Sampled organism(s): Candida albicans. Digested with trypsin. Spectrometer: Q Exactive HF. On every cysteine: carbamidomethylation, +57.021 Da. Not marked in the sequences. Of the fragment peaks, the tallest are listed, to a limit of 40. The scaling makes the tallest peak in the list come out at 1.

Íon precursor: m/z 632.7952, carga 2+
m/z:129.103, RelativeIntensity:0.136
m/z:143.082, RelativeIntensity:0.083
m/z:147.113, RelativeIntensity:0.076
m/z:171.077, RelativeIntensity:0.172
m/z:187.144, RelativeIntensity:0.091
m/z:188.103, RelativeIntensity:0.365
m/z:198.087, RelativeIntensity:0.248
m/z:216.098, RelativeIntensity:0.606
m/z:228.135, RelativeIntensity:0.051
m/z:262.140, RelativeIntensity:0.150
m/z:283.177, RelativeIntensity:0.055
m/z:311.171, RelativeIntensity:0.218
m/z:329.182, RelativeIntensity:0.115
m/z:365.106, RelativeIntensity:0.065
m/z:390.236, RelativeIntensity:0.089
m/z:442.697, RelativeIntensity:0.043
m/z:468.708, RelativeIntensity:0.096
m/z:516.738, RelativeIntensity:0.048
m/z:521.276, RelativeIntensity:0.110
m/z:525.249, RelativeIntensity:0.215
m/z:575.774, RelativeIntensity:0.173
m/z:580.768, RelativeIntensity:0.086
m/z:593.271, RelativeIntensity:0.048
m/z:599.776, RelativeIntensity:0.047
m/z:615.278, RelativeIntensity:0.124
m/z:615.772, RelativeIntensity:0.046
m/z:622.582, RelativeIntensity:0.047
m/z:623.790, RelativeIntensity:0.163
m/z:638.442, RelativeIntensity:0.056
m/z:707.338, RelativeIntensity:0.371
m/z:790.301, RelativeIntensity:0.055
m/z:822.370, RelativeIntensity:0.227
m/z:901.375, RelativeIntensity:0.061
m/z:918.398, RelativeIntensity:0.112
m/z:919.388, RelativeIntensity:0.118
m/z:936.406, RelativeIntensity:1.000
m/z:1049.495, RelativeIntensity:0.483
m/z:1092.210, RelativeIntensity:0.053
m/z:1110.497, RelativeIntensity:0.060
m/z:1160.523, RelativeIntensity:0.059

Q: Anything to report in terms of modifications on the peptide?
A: No, there is none to report.

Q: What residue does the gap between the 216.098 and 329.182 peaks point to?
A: Observed difference: 113.084. Matching residue: leucine or isoleucine (L/I). Residue mass: 113.084.

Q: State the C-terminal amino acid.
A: Lysine, K.

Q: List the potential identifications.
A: NTINDGEMKDK - 0.99

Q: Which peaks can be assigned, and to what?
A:
| m/z | ion |
|---|---|
| 936.406 | y8 |
| 216.098 | b2 |
| 1049.495 | y9 |
| 707.338 | y6 |
| 188.103 | a2 |
| 198.087 | b2-H2O |
| 822.370 | y7 |
| 311.171 | b3-H2O |
| 525.249 | y9^2 |
| 575.774 | y10^2 |
| 623.790 | prec-H2O^2 |
| 262.140 | y2 |
| 129.103 | y1-H2O |
| 615.278 | b6 |
| 919.388 | y8-NH3 |
| 329.182 | b3 |
| 918.398 | y8-H2O |
| 521.276 | y4 |
| 468.708 | y8^2 |
| 390.236 | y3 |
| 147.113 | y1 |
| 228.135 | int(IN) |
| 516.738 | y9-NH3^2 |